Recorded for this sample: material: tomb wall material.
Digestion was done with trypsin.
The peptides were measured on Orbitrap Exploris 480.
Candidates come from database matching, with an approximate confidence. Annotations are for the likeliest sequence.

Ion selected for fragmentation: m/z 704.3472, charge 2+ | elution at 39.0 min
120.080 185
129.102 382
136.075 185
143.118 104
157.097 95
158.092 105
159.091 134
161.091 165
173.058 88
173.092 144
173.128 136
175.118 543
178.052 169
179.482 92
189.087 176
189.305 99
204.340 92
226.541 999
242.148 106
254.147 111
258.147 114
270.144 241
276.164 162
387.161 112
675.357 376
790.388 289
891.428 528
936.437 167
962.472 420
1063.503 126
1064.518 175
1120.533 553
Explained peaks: {"129.10": "internal VG-CO", "157.10": "internal VG", "158.09": "y1-NH3", "161.09": "a2", "173.09": "internal TA", "175.12": "y1", "189.09": "b2", "270.14": "b3-H2O", "675.36": "y6", "790.39": "y7", "891.43": "y8", "962.47": "y9", "1063.50": "y10", "1120.53": "y11"}
ID: STVGTATDANAMLR (0.99)
Modified residues: none | Elemental formula: C56H98N18O22S | Error: -1.8 ppm | Matched intensity: 56% | Bonds covered: 8 of 13